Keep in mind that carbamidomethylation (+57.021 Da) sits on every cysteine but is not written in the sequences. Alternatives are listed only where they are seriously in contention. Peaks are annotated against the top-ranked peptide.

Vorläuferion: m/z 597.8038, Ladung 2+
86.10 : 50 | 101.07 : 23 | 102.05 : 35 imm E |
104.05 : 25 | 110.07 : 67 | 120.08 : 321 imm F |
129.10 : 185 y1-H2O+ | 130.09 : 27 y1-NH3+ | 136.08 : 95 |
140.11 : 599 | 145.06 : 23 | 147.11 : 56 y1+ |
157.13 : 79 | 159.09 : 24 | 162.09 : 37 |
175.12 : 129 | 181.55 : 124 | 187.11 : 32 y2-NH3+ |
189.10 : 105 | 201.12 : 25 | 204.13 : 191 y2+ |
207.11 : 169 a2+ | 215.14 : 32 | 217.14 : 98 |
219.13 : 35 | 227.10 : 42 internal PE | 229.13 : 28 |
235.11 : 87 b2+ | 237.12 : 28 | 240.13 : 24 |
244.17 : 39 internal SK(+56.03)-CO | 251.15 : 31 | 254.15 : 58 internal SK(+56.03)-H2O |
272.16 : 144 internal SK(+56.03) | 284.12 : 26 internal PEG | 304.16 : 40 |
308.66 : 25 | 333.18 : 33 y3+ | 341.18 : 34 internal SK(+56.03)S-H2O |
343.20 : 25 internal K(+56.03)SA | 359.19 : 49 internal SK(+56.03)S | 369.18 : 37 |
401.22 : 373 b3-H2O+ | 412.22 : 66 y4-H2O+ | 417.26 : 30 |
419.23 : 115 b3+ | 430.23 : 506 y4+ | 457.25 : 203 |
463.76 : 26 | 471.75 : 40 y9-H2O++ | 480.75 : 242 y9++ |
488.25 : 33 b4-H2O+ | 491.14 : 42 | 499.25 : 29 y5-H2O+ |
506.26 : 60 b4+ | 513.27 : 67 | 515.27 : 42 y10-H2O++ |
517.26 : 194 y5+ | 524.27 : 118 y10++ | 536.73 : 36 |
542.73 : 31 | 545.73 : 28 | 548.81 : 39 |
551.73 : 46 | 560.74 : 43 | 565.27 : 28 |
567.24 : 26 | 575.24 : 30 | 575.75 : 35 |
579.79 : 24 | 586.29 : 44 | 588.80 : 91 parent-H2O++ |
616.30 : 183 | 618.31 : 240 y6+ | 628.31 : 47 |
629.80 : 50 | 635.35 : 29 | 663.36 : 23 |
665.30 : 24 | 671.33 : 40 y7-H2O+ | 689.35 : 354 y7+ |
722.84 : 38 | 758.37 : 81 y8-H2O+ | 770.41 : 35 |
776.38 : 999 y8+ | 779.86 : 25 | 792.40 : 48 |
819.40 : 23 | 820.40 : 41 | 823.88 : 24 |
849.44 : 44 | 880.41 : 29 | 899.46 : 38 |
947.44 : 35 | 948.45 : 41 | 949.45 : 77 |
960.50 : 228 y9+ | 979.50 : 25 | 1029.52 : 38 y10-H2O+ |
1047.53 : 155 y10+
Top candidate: FSK(+56.03)SATSPEGK
Estimated confidence: highly likely
Close rivals: nothing close
PTMs: propionylation on K3
Formula: C52H83N13O19
Explained intensity: 62%
Bonds covered: 10 of 10
Protein: Elongation factor 2 (EEF2, P13639)
Location: 273-283
Order taken from the database: none

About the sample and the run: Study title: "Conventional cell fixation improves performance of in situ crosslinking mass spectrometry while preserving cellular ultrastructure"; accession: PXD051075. The study's record names Escherichia coli and Homo sapiens. Recorded for this sample: strain: A549; material: cells; treatment: 4% formaldehyde fixation; dose: 1 mM labeling reagent; time: 30 min labeling; medium: Ham's F-12K with 10% FBS. Enzymatic digestion was performed using trypsin. The fragmentation method was HCD, and the measurements were made on Orbitrap Eclipse.